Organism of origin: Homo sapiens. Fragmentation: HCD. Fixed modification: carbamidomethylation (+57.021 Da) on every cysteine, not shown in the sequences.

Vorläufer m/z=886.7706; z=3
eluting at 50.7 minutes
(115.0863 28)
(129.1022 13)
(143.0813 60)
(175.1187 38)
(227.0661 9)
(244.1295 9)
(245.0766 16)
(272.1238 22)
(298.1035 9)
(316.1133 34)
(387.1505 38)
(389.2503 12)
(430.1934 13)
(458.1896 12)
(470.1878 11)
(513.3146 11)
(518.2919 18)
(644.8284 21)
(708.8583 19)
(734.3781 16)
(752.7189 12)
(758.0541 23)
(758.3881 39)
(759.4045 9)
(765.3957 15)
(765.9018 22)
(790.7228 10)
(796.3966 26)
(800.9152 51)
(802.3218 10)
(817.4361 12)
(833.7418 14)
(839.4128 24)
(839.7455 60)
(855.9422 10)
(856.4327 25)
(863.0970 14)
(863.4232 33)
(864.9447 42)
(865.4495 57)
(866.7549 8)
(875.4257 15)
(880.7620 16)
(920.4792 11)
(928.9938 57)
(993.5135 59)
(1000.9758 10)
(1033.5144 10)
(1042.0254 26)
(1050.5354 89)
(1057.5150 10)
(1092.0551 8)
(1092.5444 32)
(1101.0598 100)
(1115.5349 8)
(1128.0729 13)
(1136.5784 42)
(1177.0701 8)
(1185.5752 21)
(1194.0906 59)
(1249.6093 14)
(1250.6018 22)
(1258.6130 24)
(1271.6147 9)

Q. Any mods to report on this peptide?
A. No, nothing to report.

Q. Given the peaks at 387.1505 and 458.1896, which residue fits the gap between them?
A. That is a gap of 71.0391, so it matches alanine (A) (residue mass 71.0371).

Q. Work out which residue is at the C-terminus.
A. Arginine, written R.

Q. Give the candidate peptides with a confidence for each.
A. AAEDATNEKQALQGEREGLEETLR, almost certain

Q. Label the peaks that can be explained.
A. 1101.0598 y19²⁺; 1050.5354 y18²⁺; 143.0813 b2; 839.7455 y22³⁺ M+1; 1194.0906 y21²⁺; 993.5135 y17²⁺; 865.4495 y15²⁺ M+1; 928.9938 y16²⁺; 800.9152 y14²⁺; 1136.5784 y20²⁺; 864.9447 y15²⁺; 387.1505 b4; 175.1187 y1; 316.1133 int AED; 1092.5444 y19-NH3²⁺; 115.0863 a2; 796.3966 y21³⁺; 1042.0254 y18-NH3²⁺; 856.4327 y15-NH3²⁺; 839.4128 y22³⁺; 1258.6130 y22²⁺; 272.1238 b3; 765.9018 y13²⁺ M+1; 644.8284 y11²⁺; 1185.5752 y21-NH3²⁺; 708.8583 y12²⁺; 518.2919 y4; 880.7620 prec-H2O³⁺; 245.0766 int ED; 765.3957 y13²⁺; 1249.6093 y22-H2O²⁺; 430.1934 a5; 1128.0729 y20-NH3²⁺; 389.2503 y3; 817.4361 y7; 458.1896 b5; 920.4792 y16-NH3²⁺; 855.9422 y15-H2O²⁺; 802.3218 b8; 298.1035 int AED-H2O; 1271.6147 y11-NH3; 244.1295 a3; 227.0661 int ED-H2O; 1092.0551 y19-H2O²⁺